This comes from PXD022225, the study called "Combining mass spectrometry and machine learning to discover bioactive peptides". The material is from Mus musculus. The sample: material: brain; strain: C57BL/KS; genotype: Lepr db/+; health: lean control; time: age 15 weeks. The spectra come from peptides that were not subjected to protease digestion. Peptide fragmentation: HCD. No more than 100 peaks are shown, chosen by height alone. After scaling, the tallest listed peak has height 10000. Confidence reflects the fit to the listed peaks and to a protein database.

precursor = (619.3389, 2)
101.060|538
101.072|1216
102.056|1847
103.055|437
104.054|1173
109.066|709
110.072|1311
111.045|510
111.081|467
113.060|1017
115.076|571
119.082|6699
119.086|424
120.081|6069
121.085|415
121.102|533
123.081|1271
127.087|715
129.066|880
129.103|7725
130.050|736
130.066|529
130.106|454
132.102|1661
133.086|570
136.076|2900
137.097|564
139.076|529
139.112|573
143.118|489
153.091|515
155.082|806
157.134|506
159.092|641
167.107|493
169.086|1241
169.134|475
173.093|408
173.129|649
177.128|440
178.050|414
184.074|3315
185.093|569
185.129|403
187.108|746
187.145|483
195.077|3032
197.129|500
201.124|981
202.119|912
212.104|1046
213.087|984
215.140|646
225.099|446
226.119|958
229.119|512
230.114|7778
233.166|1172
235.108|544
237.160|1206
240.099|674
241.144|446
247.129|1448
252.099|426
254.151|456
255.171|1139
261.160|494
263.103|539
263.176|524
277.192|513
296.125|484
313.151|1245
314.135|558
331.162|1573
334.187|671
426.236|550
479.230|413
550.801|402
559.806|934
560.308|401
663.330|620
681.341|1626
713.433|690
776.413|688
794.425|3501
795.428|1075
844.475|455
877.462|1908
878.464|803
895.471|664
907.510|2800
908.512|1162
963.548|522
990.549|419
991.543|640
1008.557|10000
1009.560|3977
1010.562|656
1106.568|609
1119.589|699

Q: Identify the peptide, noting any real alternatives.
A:
  TQTILRMFDL 99%

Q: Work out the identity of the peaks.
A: 1008.557 = y8; 230.114 = b2; 120.081 = immonium F; 1009.560 = y8 M+1; 794.425 = y6; 907.510 = y7; 132.102 = y1; 681.341 = y5; 331.162 = b3; 247.129 = y2; 313.151 = b3-H2O; 101.072 = immonium Q; 104.054 = immonium M; 908.512 = y7 M+1; 795.428 = y6 M+1; 212.104 = b2-H2O; 213.087 = b2-NH3; 559.806 = y9-H2O++; 202.119 = a2; 1119.589 = y9-NH3; 713.433 = b6; 776.413 = y6-H2O; 1010.562 = y8 M+2; 215.140 = int. TI; 991.543 = b8; 663.330 = y5-H2O; 1106.568 = b9; 314.135 = b3-NH3; 426.236 = b4-H2O; 235.108 = int. FD-CO; 263.103 = int. FD; 963.548 = a8; 229.119 = y2-H2O; 197.129 = int. TI-H2O; 187.145 = int. TI-CO; 844.475 = b7; 990.549 = y8-H2O; 121.085 = immonium F M+1; 560.308 = y9-H2O++ M+1

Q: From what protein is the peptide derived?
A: Calretinin (Calb2, Q08331), residues 156 to 165.

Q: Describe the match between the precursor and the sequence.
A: Taking 619.3341 as the calculated m/z, the error equals +7.8 ppm.

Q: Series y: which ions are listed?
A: y1, y2, y5, y6, y7 and y8.